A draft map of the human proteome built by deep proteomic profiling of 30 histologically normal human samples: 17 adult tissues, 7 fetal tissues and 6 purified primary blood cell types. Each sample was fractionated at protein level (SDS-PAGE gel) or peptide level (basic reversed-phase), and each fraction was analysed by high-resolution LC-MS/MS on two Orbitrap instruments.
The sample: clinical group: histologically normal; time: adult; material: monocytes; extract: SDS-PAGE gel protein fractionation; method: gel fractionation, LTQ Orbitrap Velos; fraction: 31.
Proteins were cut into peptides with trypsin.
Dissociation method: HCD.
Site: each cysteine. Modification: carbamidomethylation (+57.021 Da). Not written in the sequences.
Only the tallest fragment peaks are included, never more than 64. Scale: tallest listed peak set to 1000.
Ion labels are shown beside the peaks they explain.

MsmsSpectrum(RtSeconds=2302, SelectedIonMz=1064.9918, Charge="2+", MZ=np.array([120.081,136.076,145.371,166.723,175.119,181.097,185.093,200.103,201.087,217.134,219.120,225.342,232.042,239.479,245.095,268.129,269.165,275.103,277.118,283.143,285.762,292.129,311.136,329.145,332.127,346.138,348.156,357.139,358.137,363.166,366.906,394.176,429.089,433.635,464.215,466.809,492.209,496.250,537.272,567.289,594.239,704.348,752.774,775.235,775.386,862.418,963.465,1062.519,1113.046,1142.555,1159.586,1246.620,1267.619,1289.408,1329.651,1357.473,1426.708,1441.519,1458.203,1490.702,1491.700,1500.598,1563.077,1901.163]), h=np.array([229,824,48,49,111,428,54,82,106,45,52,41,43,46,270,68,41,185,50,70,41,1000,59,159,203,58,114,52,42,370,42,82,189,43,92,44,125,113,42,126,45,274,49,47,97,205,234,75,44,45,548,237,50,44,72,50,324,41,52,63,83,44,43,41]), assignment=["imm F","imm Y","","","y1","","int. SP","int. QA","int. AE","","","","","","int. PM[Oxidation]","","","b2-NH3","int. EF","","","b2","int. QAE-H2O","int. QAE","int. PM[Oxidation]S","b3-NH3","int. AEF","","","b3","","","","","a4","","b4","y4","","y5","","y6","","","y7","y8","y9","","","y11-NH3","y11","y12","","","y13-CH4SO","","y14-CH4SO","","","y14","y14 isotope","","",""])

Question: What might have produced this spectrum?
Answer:
1. YQAEFPM[Oxidation]SPVTSAHAGTYR 99%

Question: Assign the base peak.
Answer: Peak m/z 292.129 -> b2: the first 2 residues (YQ), charge 1+.